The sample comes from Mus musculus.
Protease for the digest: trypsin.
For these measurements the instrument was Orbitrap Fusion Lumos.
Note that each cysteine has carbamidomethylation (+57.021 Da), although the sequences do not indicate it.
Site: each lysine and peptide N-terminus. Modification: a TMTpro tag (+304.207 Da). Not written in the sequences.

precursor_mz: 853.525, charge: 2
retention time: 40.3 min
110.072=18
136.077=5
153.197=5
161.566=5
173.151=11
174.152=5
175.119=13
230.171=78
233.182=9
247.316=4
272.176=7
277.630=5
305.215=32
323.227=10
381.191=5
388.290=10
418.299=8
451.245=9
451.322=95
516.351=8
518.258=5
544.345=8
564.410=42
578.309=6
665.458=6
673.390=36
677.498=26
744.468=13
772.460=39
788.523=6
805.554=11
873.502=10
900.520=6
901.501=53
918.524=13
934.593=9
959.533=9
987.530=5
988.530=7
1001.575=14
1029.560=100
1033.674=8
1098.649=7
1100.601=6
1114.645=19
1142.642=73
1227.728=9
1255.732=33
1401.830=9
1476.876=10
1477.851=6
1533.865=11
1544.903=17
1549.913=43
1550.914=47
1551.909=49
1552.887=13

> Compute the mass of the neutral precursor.
M = (m/z − 1.00728) × 2 = 1705.035 Da.

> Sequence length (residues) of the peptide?
Its length is 10 residues.

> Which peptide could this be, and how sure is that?
EPAGLEQILK (prob. 0.99)

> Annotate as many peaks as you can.
  305.215 cleaved tag
  451.322 y1
  544.345 y7-NH3++
  564.410 y2
  677.498 y3
  744.468 a5
  772.460 b5
  788.523 y4-NH3
  805.554 y4
  873.502 a6
  901.501 b6
  934.593 y5
  1029.560 b7
  1114.645 a8
  1142.642 b8
  1255.732 b9

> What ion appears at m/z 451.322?
m/z 451.322 is labelled y1, which refers to the last residue (K), charge 1+.

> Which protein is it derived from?
Importin-4 (Ipo4, Q8VI75), residues 2 to 11.